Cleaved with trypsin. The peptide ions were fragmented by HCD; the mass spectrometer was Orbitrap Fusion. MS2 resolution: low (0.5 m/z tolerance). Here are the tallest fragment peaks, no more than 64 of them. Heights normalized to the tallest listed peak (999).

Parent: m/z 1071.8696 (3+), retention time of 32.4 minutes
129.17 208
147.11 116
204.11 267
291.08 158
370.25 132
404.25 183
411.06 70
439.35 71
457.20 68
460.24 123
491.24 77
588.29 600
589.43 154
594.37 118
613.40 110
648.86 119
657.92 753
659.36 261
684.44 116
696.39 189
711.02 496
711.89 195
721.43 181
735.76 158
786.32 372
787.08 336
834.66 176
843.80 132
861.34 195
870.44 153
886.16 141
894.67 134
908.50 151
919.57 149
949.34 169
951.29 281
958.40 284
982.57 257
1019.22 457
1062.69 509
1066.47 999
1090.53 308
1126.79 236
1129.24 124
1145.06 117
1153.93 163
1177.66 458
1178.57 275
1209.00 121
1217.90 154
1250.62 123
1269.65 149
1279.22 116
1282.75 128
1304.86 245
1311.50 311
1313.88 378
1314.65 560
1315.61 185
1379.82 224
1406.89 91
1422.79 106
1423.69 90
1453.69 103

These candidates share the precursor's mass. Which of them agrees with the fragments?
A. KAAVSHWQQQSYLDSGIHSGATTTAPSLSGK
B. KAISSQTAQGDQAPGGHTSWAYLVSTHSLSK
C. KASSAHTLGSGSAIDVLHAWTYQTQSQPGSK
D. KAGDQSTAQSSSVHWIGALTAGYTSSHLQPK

It's A: KAAVSHWQQQSYLDSGIHSGATTTAPSLSGK. How many b and y ions match? 25 for A, 4 for B, 2 for C and 6 for D.

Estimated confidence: secure
Fragment matches: y1-H2O (129.17), y1 (147.11), y2 (204.11), y3 (291.08), b4 (370.25), y4 (404.25), b5-H2O (439.35), b5 (457.20), y5 (491.24), y6 (588.29), y6 13C (589.43), b6 (594.37), y14++ (657.92), y7 (659.36), y17++ (786.32), y18++ (843.80), y9 (861.34), b8 (908.50), b18++ (1019.22), b19++ (1062.69), y12 (1090.53), b21++ (1126.79), y23++ (1153.93), y13 (1177.66), y13 13C (1178.57), y24++ (1217.90), b25++ (1313.88), y14 (1314.65), y14 13C (1315.61), y27++ (1422.79), b28-NH3++ or b28-H2O++ (1453.69)